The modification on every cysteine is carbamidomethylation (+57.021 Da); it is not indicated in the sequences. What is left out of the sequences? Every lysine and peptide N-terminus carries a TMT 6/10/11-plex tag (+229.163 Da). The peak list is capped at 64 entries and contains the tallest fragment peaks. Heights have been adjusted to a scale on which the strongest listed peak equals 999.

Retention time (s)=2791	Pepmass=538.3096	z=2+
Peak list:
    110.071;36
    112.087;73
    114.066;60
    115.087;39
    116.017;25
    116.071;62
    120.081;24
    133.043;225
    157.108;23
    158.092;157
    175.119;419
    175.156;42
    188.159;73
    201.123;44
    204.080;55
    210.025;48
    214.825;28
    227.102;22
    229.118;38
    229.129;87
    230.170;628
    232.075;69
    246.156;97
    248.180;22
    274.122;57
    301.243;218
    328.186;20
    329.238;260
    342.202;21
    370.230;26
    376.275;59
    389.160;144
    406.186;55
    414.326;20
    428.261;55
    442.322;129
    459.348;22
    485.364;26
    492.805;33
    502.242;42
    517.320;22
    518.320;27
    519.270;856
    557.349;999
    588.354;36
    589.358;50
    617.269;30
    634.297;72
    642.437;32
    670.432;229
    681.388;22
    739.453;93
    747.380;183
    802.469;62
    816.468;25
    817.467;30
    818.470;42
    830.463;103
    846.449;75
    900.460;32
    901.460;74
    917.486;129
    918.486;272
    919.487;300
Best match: VLDICAR - firm
Elemental formula: C43[13C]4H83N12[15N]O13S
Theoretical neutral mass: 1074.6059 Da
Error: -1.1 ppm
Share of listed intensity explained: 74%
Neutral mass: 1074.605 Da
Fragment ions:
* 175.12 = y1
* 246.16 = y2
* 406.19 = y3
* 519.27 = y4
* 634.30 = y5
* 747.38 = y6
* 329.24 = b1
* 442.32 = b2
* 557.35 = b3
* 670.43 = b4
* 830.46 = b5
* 157.11 = y1-H2O
* 158.09 = y1-NH3
* 229.13 = y2-NH3
* 389.16 = y3-NH3
* 502.24 = y4-NH3
* 617.27 = y5-NH3
* 301.24 = a1
* 414.33 = a2
* 642.44 = a4
* 802.47 = a5
* 201.12 = internal LD-CO
* 204.08 = internal CA-CO
* 229.12 = internal LD
* 232.08 = internal CA
* 274.12 = internal IC
* 342.20 = internal LDI
* 112.09 = Imm-R-NH3
* 133.04 = Imm-C(cam)
* 230.17 = tag ion

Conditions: Protease for the digest: trypsin.